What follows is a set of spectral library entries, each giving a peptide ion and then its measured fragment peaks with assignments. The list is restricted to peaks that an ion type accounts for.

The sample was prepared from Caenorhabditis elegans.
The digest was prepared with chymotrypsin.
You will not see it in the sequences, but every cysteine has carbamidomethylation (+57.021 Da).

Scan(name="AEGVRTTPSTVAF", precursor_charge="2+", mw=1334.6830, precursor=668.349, mz=np.array([120.0807,143.1177,166.0863,171.1125,173.0921,201.0870,201.1233,237.1232,258.1088,268.1290,286.1401,358.1928,397.7147,491.7511,541.2831,614.3249,697.3636,715.3751,881.4503,899.4642,972.5111,982.4968,1000.5076,1071.5800,1099.5735,1142.6155,1170.6202]), rel=np.array([264,67,583,89,184,188,138,348,79,134,66,54,67,144,66,58,63,529,237,138,286,999,956,694,350,204,92]), assignment=["F immonium","internal VA-CO","y1","internal VA","a2","b2","internal TV","y2","b3","internal EGV-H2O","internal EGV","b7^2","b8-H2O^2","b10-H2O^2","b11-H2O^2","b6","b7-H2O","b7","b9-H2O","b9","a10","b10-H2O","b10","a11","b11","a12","b12"])
Match confidence: near certain, 99%

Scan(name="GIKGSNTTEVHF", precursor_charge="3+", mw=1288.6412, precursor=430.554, mz=np.array([120.0809,143.1180,166.0865,171.1130,255.1452,273.1556,285.1348,303.1454,348.1666,356.2292,366.1774,387.1986,402.2136,425.2506,443.2611,467.2250,513.2458,531.2562,539.2932,557.3043,632.3029,640.3415]), rel=np.array([229,692,108,118,46,36,206,999,153,53,235,138,223,56,90,83,172,214,37,131,159,48]), assignment=["F immonium","a2","y1","b2","internal KGS-H2O","internal KGS","y2-H2O","y2","internal EVH-H2O","b4","internal EVH","internal KGSN","y3","b5-H2O","b5","internal TEVH","y4-H2O","y4","b6-H2O","b6","y5","b7-H2O"])
Match confidence: near certain, 99%

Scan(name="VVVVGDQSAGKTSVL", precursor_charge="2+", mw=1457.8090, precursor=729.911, mz=np.array([159.0757,171.1492,186.1236,199.1441,216.0977,231.1708,244.0928,256.1660,298.2127,355.2348,371.1931,400.1818,547.3461,604.3662,675.4048,762.4349,890.4958,1062.5436,1161.6113,1260.6755]), rel=np.array([178,506,92,999,39,51,102,46,474,41,59,39,57,119,62,69,53,193,165,59]), assignment=["internal SA","a2","internal GK","b2","internal QS","y2","internal DQ","internal VVG","b3","internal VVVG","internal VVGD","internal VGDQ","y5","y6","y7","y8","y9","y11","y12","y13"])
Match confidence: near certain, 99%